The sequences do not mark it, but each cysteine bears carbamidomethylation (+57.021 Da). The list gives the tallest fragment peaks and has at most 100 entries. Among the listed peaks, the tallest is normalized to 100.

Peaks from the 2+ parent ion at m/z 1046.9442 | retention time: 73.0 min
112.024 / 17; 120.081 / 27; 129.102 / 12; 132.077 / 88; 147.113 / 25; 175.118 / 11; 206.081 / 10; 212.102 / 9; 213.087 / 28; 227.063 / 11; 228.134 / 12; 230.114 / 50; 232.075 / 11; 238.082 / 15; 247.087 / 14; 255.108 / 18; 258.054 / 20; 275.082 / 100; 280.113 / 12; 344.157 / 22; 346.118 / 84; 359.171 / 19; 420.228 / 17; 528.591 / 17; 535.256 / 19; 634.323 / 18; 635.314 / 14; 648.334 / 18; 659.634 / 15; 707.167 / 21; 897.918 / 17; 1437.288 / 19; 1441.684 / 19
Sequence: NCACFSDELNSFIDSWK, very likely, 90%
PTMs: only the fixed ones
Calculated monoisotopic mass: 2091.8666 Da
Intensity explained: 44%
Backbone bonds with an ion: 6 of 16
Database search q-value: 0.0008
Protein: NADH dehydrogenase (Ubiquinone) 24 kDa subunit (TPE_0916, S5ZLF9)
Residues whose order the peaks leave open: N1-C2, C4-F12, S15-W16
Identified fragments: 120.081 -> immonium F; 129.102 -> y1-H2O; 147.113 -> y1; 228.134 -> int(LN); 232.075 -> int(CA); 247.087 -> a2; 258.054 -> b2-NH3; 275.082 -> b2; 346.118 -> b3; 420.228 -> y3; 535.256 -> y4; 648.334 -> y5

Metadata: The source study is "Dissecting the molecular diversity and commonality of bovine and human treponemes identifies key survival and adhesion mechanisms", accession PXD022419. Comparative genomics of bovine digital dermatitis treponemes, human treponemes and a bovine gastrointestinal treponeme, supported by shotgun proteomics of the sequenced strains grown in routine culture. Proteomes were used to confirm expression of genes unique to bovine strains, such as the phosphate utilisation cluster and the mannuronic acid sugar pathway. Experimental condition: organism: Treponema pedis; material: cell pellet. Enzymatic digestion was performed using trypsin. Instrument | Q Exactive.